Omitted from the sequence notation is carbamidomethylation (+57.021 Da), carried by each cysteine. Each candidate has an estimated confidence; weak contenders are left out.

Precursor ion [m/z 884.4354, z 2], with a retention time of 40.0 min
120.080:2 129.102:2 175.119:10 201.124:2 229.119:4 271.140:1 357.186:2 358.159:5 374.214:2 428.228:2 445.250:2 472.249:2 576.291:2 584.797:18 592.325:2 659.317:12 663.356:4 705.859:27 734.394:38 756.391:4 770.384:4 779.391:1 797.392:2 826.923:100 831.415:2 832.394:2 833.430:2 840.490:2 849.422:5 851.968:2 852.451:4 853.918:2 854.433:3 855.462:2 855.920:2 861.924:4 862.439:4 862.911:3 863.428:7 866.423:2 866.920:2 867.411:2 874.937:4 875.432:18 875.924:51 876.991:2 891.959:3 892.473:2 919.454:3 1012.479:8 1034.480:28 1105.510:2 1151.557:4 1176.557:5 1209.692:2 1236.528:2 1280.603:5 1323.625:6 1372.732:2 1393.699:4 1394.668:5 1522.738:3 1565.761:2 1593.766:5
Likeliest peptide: DLELERYDAAFAQAR, very high
Mods: none
Precursor mass error: -1.4 ppm
Intensity explained: 84%
Peak labels:
- 120.080: imm. F
- 175.119: y1
- 201.124: a2
- 229.119: b2
- 271.140: internal AQA
- 357.186: y3-NH3
- 358.159: b3
- 374.214: y3
- 428.228: y4-NH3
- 445.250: y4
- 576.291: y10-NH3^2
- 584.797: y10^2
- 592.325: y5
- 663.356: y6
- 705.859: y12^2
- 734.394: y7
- 756.391: b6
- 770.384: y13^2
- 797.392: b14^2
- 826.923: y14^2
- 831.415: y8-H2O
- 832.394: y8-NH3
- 849.422: y8
- 875.432: prec-H2O^2
- 875.924: prec-NH3^2
- 919.454: b7
- 1012.479: y9
- 1034.480: b8
- 1105.510: b9
- 1151.557: y10-NH3
- 1176.557: b10
- 1280.603: y11-NH3
- 1323.625: b11
- 1393.699: y12-NH3
- 1394.668: b12
- 1522.738: b13
- 1565.761: a14
- 1593.766: b14

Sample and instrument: The sample: run type: standard. Which fragmentation method? HCD. The peptides are synthetic standards.